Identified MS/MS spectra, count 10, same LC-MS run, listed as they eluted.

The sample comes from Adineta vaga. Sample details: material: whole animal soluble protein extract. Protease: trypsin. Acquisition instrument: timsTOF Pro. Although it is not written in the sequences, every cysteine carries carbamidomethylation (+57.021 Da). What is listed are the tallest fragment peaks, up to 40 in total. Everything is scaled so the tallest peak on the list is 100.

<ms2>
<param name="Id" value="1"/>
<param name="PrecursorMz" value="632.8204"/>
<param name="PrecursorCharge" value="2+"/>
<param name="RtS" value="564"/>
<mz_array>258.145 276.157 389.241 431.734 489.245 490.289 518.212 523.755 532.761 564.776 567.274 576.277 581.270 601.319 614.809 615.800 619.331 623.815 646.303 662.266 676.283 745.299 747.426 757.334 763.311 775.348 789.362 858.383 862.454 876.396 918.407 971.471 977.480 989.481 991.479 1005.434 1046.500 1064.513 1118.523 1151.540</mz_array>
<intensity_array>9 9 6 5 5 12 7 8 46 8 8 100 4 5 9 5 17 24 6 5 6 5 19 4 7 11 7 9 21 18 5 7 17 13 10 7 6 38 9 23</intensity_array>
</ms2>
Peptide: LSSDDKETIEK (prob. 0.99)
Peaks accounted for:
ion	m/z
y2-H2O	258.145
y2	276.157
y3	389.241
y7++	431.734
y8++	489.245
y4	490.289
b5	518.212
y9-H2O++	523.755
y9++	532.761
y10-H2O++	567.274
y10++	576.277
y5-H2O	601.319
y5	619.331
p-H2O++	623.815
b6	646.303
y6	747.426
b7-H2O	757.334
b7	775.348
b8-H2O	858.383
y7	862.454
b8	876.396
b9-H2O	971.471
y8	977.480
b9	989.481
y9-H2O	1046.500
y9	1064.513
b10	1118.523
y10	1151.540

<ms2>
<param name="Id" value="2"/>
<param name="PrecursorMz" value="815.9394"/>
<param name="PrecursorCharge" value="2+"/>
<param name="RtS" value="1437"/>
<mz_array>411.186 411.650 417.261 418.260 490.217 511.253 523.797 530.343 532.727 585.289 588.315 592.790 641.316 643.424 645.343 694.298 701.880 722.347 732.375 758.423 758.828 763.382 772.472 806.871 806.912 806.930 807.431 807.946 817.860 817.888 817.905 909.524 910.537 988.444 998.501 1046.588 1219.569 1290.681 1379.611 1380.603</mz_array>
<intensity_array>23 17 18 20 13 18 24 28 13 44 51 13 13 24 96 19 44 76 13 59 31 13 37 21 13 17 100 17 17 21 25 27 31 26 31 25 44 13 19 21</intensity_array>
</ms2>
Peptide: DLINEHHELINKR (prob. 0.99)
Peaks accounted for:
ion	m/z
y3	417.261
y8++	523.797
y4	530.343
b5	585.289
y9++	588.315
y5	643.424
y10++	645.343
y11++	701.880
b6	722.347
y12++	758.423
y6	772.472
p-H2O++	806.930
p-NH3++	807.431
y7	909.524
b8	988.444
y8	1046.588

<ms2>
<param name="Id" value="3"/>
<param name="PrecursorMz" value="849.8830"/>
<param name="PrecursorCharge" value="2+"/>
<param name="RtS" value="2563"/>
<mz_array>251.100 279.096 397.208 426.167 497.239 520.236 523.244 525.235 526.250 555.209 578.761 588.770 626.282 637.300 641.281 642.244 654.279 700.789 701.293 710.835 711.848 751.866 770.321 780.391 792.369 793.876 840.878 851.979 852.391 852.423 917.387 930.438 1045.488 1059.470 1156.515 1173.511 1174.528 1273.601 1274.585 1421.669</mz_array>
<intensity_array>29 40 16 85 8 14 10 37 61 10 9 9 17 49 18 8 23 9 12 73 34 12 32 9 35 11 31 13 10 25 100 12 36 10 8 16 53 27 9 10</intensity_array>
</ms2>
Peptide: DYFVEKFEDESYK (prob. 0.99)
Peaks accounted for:
ion	m/z
a2	251.100
b2	279.096
y3	397.208
b3	426.167
a4	497.239
y8++	523.244
b4	525.235
y4	526.250
y9-H2O++	578.761
a5	626.282
y10++	637.300
y5	641.281
b5	654.279
y11++	710.835
y6	770.321
y12++	792.369
p-H2O++	840.878
y7	917.387
y8	1045.488
y9-H2O	1156.515
b9	1173.511
y9	1174.528
y10	1273.601

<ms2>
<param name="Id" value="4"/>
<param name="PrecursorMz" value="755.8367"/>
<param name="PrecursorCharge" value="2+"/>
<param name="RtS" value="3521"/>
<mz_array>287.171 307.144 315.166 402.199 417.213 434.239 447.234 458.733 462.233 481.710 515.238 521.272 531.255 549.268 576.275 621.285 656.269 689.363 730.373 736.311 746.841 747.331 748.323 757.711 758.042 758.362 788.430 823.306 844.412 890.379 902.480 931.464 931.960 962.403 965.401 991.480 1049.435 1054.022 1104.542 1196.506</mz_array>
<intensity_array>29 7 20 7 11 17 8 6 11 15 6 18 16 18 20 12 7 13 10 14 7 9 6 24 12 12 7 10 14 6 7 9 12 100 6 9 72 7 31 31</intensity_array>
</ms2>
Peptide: SGGLFSPEDWQCK (prob. 0.99)
Peaks accounted for:
ion	m/z
a4	287.171
y2	307.144
b4	315.166
a5	434.239
b5	462.233
y7++	481.710
a6	521.272
b6-H2O	531.255
b6	549.268
y4	621.285
int PEDWQ	656.269
y5	736.311
p-H2O++	746.841
p-NH3++	747.331
b9	890.379
y7	962.403
y8	1049.435
y9	1196.506
Probably co-isolated: DEYSDNVLEWNK [z=2] - y3 447.234, y4 576.275, y5 689.363, y6 788.430, b7 823.306, y7 902.480

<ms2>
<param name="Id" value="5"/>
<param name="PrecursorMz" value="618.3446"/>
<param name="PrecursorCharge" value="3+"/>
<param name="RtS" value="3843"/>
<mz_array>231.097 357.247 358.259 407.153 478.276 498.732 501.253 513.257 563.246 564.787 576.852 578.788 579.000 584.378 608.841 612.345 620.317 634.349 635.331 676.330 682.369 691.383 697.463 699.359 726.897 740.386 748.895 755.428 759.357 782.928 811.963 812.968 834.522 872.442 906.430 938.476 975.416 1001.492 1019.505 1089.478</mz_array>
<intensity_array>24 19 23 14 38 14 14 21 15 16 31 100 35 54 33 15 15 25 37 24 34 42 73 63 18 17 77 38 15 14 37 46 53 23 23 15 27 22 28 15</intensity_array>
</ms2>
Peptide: TELKDDGFLHIQVPIK (prob. 0.99)
Peaks accounted for:
ion	m/z
b2	231.097
y3	357.247
int HIQV	478.276
b9-H2O++	501.253
b10++	578.788
y5	584.378
p-H2O+++	612.345
b11++	635.331
y12-H2O++	682.369
y12++	691.383
y6	697.463
b12++	699.359
b13-NH3++	740.386
b13++	748.895
y13++	755.428
b7	759.357
y14++	811.963
y7	834.522
b8	906.430
b9-H2O	1001.492
b9	1019.505

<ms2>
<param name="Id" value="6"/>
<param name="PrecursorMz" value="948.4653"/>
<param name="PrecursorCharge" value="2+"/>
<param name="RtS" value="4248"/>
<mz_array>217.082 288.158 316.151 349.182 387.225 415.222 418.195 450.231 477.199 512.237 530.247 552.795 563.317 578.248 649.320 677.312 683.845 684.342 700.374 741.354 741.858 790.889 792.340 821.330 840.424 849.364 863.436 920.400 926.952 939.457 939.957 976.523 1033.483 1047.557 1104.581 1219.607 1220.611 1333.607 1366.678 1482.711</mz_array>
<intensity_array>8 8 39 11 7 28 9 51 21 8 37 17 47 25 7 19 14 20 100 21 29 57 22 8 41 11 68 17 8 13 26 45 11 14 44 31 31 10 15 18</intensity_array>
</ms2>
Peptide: TDVVDFDGALYHITSSR (prob. 0.99)
Peaks accounted for:
ion	m/z
b2	217.082
a3	288.158
b3	316.151
y3	349.182
a4	387.225
b4	415.222
y4	450.231
int VDFD	477.199
b5-H2O	512.237
b5	530.247
y10++	552.795
y5	563.317
a6	649.320
b6	677.312
y12++	683.845
y12++ isotope	684.342
y6	700.374
y13++	741.354
y13++ isotope	741.858
y14++	790.889
b7	792.340
y15++	840.424
b8	849.364
y7	863.436
b9	920.400
p-H2O++	939.457
p-NH3++	939.957
y8	976.523
b10	1033.483
y9	1047.557
y10	1104.581
y11	1219.607
y11 isotope	1220.611
b12	1333.607
y12	1366.678

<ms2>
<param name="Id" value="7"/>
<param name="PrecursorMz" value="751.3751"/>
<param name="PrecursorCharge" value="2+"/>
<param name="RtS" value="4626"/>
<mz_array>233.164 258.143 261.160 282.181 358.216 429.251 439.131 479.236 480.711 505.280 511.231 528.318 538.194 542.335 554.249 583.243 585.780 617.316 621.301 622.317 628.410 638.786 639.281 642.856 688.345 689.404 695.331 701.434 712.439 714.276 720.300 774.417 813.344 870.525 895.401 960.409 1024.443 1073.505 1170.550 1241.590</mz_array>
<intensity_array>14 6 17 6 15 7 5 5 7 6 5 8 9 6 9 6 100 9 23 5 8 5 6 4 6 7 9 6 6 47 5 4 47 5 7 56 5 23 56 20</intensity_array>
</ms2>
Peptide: FLAPLFVCYDEK (prob. 0.99)
Peaks accounted for:
ion	m/z
a2	233.164
y2-H2O	258.143
b2	261.160
int LAP	282.181
b4	429.251
int CYD	439.131
y7++	480.711
int VCYD	538.194
b5	542.335
y4	554.249
y9++	585.780
int PLFVC	617.316
y10++	621.301
b6	689.404
y5	714.276
y6	813.344
y7	960.409
y8	1073.505
y9	1170.550
y10	1241.590

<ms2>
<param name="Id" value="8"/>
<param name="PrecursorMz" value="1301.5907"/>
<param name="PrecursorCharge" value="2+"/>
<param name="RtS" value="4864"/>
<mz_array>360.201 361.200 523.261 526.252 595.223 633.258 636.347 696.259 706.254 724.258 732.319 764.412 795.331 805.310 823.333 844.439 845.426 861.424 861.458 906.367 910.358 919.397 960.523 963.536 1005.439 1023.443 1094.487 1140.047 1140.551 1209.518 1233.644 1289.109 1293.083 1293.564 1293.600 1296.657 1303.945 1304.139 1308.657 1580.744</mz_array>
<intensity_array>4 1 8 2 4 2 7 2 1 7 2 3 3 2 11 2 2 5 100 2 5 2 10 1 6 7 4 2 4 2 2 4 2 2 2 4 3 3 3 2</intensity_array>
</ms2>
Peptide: YCVGDEVSLADCCLVPQLYNAR (prob. 0.95)
Peaks accounted for:
ion	m/z
y3	360.201
y4	523.261
b5	595.223
y5	636.347
b6-H2O	706.254
b6	724.258
y6	764.412
a7	795.331
b7-H2O	805.310
b7	823.333
y7-NH3	844.439
y7	861.458
b8	910.358
y8	960.523
b9-H2O	1005.439
b9	1023.443
b10	1094.487
y20++	1140.047
y20++ isotope	1140.551
b11	1209.518
y10	1233.644
p-NH3++	1293.083

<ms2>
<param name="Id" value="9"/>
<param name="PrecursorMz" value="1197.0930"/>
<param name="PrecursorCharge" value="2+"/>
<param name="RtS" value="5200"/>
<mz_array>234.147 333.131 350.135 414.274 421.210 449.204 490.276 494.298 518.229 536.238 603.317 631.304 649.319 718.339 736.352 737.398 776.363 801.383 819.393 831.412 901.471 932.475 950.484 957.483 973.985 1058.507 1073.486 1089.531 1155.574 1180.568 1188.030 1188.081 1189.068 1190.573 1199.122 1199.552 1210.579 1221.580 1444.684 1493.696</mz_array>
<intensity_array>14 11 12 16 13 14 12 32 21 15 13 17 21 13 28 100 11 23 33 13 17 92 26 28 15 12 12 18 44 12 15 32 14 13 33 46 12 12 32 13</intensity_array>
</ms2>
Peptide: EGYVSLSTLSSNPTGYGWFISK (prob. 0.99)
Peaks accounted for:
ion	m/z
y2	234.147
b3	350.135
a4	421.210
b4	449.204
y4	494.298
b5-H2O	518.229
b5	536.238
b6-H2O	631.304
b6	649.319
b7-H2O	718.339
b7	736.352
y6	737.398
b8-H2O	819.393
b9-H2O	932.475
b9	950.484
y8	957.483
y10	1155.574
p-H2O++	1188.081

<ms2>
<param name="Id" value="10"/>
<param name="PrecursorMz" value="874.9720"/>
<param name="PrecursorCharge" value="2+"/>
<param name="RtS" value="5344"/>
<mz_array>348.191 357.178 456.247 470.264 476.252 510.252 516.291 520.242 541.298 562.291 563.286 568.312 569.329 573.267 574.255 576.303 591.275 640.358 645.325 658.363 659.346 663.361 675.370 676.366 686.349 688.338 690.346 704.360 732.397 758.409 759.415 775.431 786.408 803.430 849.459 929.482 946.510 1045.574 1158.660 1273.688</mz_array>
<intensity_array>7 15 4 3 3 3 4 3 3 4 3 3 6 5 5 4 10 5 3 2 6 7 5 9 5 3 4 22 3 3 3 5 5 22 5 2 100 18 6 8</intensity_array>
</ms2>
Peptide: AYLQDLVPSVFNNLR (prob. 0.99)
Peaks accounted for:
ion	m/z
b3	348.191
int LQD	357.178
int QDLV	456.247
int LQDL	470.264
b4	476.252
y4	516.291
int YLQD	520.242
a5	563.286
b5-H2O	573.267
b5-NH3	574.255
b5	591.275
y5	663.361
a6	676.366
b6-H2O	686.349
b6	704.360
a7	775.431
b7-NH3	786.408
b7	803.430
y7	849.459
y8-NH3	929.482
y8	946.510
y9	1045.574
y10	1158.660
y11	1273.688